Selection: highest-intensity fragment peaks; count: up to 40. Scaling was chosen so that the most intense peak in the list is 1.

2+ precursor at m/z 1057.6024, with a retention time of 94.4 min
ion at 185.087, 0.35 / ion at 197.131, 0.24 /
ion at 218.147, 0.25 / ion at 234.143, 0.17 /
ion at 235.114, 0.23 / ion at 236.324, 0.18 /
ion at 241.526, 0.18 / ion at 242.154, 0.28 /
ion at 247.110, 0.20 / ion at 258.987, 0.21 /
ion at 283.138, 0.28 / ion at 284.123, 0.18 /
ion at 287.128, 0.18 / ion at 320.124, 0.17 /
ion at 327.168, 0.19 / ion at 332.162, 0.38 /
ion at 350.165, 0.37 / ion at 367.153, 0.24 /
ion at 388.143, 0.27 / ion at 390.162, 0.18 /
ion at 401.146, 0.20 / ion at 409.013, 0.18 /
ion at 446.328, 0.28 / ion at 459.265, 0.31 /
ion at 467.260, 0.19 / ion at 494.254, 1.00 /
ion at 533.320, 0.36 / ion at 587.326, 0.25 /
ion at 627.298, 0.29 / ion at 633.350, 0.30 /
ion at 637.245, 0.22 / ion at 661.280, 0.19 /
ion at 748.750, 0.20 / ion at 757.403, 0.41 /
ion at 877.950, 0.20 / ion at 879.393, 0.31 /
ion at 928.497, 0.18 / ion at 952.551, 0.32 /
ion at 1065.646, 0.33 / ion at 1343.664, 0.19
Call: TLLRPEEILLSIEIPYSK
How sure: weak, 60%
Assigned peaks:
y2 234.143
y4 494.254
b8 952.551
b9 1065.646
b9^2 533.320
b2-H2O 197.131

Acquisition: Biological source: Rattus norvegicus. The digesting enzyme was trypsin. Mass spectrometer: impact II.